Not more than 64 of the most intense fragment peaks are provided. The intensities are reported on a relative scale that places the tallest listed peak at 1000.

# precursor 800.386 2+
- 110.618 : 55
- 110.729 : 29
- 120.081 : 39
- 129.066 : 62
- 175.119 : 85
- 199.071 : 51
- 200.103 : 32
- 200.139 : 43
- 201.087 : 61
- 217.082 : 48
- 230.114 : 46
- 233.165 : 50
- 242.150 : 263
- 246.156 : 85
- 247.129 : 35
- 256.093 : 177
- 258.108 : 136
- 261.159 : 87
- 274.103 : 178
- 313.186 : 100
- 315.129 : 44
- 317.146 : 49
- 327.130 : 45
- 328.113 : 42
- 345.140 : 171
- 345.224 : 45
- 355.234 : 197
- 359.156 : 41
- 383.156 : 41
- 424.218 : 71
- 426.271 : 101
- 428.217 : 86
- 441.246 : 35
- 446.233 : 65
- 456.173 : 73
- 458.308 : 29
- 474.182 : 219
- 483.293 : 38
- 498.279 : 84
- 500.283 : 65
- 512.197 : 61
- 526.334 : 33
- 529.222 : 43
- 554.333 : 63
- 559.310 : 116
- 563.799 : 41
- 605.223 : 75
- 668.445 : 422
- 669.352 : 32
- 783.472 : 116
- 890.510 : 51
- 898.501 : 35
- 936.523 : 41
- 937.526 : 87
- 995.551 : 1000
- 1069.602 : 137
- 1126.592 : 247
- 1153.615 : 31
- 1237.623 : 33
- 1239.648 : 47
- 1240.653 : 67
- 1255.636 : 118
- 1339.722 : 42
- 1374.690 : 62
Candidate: DTGAEMPDDPILVAR
Certainty: almost certain
Calculated monoisotopic mass: 1598.7610 Da
Explained intensity: 61%
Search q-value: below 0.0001
Species: Paracoccus denitrificans
Precursor neutral mass: 1598.757 Da
Residues whose order the peaks leave open: D1-T2, P10-I11
Peak identities: 175.119: y1; 246.156: y2; 345.224: y3; 458.308: y4; 668.445: y6; 783.472: y7; 898.501: y8; 995.551: y9; 498.279: y9(2+); 1126.592: y10; 563.799: y10(2+); 1255.636: y11; 217.082: b2; 274.103: b3; 345.140: b4; 474.182: b5; 605.223: b6; 1237.623: y11-H2O; 199.071: b2-H2O; 256.093: b3-H2O; 327.130: b4-H2O; 456.173: b5-H2O; 317.146: a4; 129.066: internal GA; 201.087: internal AE; 230.114: internal TGA; 258.108: internal GAE; 328.113: internal PDD; 359.156: internal TGAE

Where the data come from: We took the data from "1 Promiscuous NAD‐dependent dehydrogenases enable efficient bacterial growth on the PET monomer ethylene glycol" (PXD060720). The sample analysed here came from Paracoccus denitrificans SD1. Sample conditions: material: cells. Digestion was done with trypsin. For these measurements the instrument was Orbitrap Exploris 480 and fragmentation was done by HCD.